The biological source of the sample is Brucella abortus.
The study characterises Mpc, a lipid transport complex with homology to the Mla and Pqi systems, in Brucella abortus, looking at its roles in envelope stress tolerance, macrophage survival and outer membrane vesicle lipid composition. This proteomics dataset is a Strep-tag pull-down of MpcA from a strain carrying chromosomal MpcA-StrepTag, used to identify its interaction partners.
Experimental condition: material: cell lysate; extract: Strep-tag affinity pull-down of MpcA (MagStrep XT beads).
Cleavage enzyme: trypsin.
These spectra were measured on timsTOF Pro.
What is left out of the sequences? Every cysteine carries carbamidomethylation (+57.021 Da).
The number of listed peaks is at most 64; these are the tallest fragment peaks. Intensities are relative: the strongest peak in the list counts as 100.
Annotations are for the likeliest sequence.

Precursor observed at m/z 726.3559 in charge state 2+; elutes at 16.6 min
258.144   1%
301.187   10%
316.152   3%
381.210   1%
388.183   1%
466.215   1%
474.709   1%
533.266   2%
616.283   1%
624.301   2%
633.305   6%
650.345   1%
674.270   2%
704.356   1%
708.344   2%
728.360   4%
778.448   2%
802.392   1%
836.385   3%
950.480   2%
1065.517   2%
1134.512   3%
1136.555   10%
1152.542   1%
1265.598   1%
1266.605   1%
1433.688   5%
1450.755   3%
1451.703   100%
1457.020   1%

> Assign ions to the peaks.
301.187 [y3] | 316.152 [b3] | 381.210 [y7-NH3^2] | 466.215 [b9-H2O^2] | 533.266 [y10^2] | 616.283 [b12-NH3^2] | 624.301 [y12-H2O^2] | 633.305 [y12^2] | 650.345 [y6] | 674.270 [b7] | 778.448 [y7] | 950.480 [y9] | 1065.517 [y10] | 1134.512 [b11-NH3] | 1136.555 [y11] | 1265.598 [y12] | 1266.605 [y12 iso1] | 1451.703 [prec]

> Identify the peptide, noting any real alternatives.
SVEAN[Deamidated]GDKFTTPGK, probability 98%

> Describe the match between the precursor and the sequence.
With a calculated m/z of 726.3543, the error comes to +2.2 ppm.

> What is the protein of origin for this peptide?
Oligopeptide ABC transporter, periplasmic oligopeptide-binding protein (BruAb2_0684, Q577U3), residues 180 to 193.

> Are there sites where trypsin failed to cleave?
Yes, 1; the enzyme did not cut after K8.